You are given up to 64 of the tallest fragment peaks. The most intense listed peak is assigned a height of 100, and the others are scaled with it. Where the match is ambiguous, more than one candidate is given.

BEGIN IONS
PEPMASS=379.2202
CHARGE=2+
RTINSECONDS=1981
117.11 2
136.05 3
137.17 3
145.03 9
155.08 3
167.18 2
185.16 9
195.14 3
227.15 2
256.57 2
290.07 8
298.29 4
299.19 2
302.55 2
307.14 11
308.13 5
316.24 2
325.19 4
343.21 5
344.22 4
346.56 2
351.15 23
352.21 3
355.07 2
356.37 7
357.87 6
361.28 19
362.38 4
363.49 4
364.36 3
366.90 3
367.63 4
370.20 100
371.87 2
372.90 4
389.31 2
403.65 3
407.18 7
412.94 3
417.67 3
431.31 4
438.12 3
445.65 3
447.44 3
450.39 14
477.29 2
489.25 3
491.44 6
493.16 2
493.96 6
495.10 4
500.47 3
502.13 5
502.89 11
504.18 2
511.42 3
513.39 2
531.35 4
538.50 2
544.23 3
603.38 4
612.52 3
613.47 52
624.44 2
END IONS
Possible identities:
- GSYVPVK(+8.01)	98%
Calculated mass: 756.4261 Da
Precursor error: -0.4 ppm
Matched intensity: 56%
Bond coverage: 5 of 6
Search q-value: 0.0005
From protein: ATP synthase subunit beta (atpD, A6QIU7)
Measured neutral mass: 756.426 Da
Order not fixed by the main ion series: G1-S2
Assigned peaks:
155.08	y1
351.15	y3
450.39	y4
613.47	y5
307.14	y5^2
145.03	b2
407.18	b4
504.18	b5
603.38	b6
290.07	b3-H2O
117.11	a2
370.20	precursor-H2O^2
136.05	Imm-Y
352.21	y3+i

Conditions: The specimen is from Staphylococcus aureus subsp. aureus str. Newman. The proteins were cleaved with trypsin. MS/MS fragmentation: CID. Fragment masses are of low resolution, good to about 0.5 m/z.